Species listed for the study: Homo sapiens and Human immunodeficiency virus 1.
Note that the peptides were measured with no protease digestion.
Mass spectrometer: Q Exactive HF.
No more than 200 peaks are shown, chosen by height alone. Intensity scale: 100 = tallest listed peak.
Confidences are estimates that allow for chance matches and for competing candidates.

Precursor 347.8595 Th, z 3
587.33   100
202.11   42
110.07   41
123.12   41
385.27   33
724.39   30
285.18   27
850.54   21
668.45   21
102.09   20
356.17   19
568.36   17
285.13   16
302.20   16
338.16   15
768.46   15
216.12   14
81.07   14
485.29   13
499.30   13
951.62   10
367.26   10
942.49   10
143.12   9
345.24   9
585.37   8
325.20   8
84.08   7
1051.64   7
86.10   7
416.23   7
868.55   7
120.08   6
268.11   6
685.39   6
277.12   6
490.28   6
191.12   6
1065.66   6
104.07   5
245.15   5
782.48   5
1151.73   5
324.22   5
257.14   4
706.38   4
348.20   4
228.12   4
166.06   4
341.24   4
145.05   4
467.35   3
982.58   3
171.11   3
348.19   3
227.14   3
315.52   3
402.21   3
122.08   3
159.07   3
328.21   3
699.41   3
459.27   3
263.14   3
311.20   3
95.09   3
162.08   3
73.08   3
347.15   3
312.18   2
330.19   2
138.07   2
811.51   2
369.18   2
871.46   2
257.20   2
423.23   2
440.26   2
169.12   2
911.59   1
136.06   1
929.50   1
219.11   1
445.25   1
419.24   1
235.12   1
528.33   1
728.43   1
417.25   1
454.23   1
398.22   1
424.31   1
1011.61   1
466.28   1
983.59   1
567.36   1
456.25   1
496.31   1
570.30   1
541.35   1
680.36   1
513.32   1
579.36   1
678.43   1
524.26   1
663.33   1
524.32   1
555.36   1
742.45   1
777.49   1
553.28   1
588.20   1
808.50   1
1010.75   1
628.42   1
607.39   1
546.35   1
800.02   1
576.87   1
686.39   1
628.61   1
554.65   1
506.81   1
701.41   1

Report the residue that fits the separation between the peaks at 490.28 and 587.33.
Delta = 97.05; match: proline (P) (residue mass 97.05).

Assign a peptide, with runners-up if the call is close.
#1 VAFHPARPF (99%)

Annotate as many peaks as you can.
y2	263.14
y3	419.24
y4	490.28
y5	587.33
y6	724.39
y7	871.46
y8	942.49
b2	171.11
b4^2	228.12
y3-NH3	402.21
y5-NH3	570.30
a2	143.12
internal-PAR	325.20
internal-AFH	356.17
imm. H	110.07
imm. F	120.08

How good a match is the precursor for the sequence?
Theoretical m/z = 347.8591, thus error = +1.0 ppm.

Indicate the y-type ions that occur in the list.
y2, y3, y4, y5, y6, y7 and y8.

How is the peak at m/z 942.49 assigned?
m/z: 942.49 | Ion: y8 | Description: the last 8 residues (AFHPARPF), charge 1+